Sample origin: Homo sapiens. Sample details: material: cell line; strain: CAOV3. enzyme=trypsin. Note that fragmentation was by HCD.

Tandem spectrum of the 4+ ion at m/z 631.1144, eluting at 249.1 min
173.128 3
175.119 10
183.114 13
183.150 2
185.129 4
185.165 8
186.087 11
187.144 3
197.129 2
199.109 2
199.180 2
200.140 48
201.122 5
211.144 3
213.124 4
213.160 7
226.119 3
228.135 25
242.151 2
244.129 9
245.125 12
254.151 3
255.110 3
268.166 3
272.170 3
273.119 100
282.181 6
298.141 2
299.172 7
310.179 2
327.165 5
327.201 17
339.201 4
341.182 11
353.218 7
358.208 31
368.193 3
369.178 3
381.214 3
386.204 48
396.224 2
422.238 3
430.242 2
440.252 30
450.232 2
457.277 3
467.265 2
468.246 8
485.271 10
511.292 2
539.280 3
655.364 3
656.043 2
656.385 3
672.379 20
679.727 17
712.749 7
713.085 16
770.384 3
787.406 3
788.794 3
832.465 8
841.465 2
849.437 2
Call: SANLVAATLGAILNRLRDNKGTPR
ID confidence: 90%
Close rivals: none close
Modifications: none
Monoisotopic mass: 2520.4249 Da
Source protein: Hexokinase-1 (HK1, P19367)
Protein positions: 382-405
Observed mass: 2520.428 Da
Residues whose order the peaks leave open: S1-N3, A7-R17, G21-T22
What each peak is:
173.128 3 ?
175.119 10 y1
183.114 13 ?
183.150 2 ?
185.129 4 internal AI
185.165 8 internal LV-CO
186.087 11 internal AN
187.144 3 ?
197.129 2 ?
199.109 2 internal TP
199.180 2 ?
200.140 48 internal NL-CO
201.122 5 ?
211.144 3 ?
213.124 4 ?
213.160 7 internal LV
226.119 3 internal AAT-H2O
228.135 25 internal NL
242.151 2 internal VAA
244.129 9 internal AAT
245.125 12 a3
254.151 3 ?
255.110 3 b3-H2O
268.166 3 ?
272.170 3 y2
273.119 100 b3
282.181 6 ?
298.141 2 ?
299.172 7 internal ANL
310.179 2 ?
327.165 5 ?
327.201 17 internal NLV
339.201 4 ?
341.182 11 ?
353.218 7 ?
358.208 31 a4
368.193 3 b4-H2O
369.178 3 b4-NH3
381.214 3 ?
386.204 48 b4
396.224 2 ?
422.238 3 ?
430.242 2 y4
440.252 30 ?
450.232 2 ?
457.277 3 a5
467.265 2 b5-H2O
468.246 8 b5-NH3
485.271 10 b5
511.292 2 ?
539.280 3 b6-NH3
655.364 3 b19^3+
656.043 2 y18^3+
656.385 3 ?
672.379 20 y6
679.727 17 y19^3+
712.749 7 y20^3+
713.085 16 y20^3+ iso1
770.384 3 y7-NH3
787.406 3 y7
788.794 3 ?
832.465 8 y15-NH3^2+
841.465 2 ?
849.437 2 ?